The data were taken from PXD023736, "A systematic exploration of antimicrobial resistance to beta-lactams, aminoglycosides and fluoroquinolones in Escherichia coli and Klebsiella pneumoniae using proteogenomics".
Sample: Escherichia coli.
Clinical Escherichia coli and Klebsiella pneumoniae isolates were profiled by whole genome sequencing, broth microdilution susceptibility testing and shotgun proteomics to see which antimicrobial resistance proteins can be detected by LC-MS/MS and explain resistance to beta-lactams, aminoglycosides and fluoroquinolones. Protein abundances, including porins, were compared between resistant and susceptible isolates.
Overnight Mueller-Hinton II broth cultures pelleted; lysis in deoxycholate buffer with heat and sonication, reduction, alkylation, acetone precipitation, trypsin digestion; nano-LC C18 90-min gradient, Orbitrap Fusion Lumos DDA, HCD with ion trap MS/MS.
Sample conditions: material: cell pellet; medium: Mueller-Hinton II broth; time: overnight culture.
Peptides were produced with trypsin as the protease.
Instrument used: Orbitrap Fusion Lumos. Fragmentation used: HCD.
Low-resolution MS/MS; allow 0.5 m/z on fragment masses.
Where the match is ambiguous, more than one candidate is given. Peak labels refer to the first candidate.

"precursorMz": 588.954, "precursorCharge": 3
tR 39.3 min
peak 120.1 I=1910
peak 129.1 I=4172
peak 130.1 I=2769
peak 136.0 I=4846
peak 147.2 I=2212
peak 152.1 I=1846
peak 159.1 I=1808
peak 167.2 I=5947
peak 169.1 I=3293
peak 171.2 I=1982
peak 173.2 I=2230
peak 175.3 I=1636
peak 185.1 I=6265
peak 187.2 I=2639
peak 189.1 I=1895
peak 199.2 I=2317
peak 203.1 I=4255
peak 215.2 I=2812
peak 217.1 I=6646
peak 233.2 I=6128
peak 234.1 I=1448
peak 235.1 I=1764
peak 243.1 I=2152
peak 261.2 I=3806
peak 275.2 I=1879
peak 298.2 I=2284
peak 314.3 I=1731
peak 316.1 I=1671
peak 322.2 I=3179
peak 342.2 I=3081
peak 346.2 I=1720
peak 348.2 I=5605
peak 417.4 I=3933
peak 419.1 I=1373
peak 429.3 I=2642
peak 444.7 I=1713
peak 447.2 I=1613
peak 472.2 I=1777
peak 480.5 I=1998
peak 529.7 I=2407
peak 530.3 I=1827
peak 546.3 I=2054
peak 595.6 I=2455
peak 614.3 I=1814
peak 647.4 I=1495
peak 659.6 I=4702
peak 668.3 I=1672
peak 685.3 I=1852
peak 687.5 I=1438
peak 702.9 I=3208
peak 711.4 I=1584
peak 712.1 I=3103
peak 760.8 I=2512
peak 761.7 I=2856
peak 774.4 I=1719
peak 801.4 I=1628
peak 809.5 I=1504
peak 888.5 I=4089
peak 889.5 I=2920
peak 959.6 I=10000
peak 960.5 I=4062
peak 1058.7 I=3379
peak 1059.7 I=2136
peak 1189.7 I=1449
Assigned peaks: 959.6 -> y9; 233.2 -> a2; 659.6 -> y6; 129.1 -> y1-H2O; 888.5 -> y8; 960.5 -> y9 M+1; 417.4 -> y4; 261.2 -> b2; 1058.7 -> y10; 342.2 -> b3-H2O; 889.5 -> y8 M+1; 429.3 -> b4-H2O; 595.6 -> y11++; 147.2 -> y1; 243.1 -> b2-H2O; 1059.7 -> y10 M+1; 546.3 -> y5 or y15+++; 480.5 -> y9++; 275.2 -> y2; 346.2 -> y3; 774.4 -> y7; 447.2 -> b4; 1189.7 -> y11
Shortlist: {"EMVSEMVANDLEAAKK": 0.99}
Explained intensity: 41%
Bond coverage: 12 of 15
Source protein: GDP-mannose 4,6-dehydratase (gmd, P0AC90)
Location: 341-356
Observed mass: 1763.840 Da
Residues the ladder does not order: E1-M2, V3-S4, L11-E12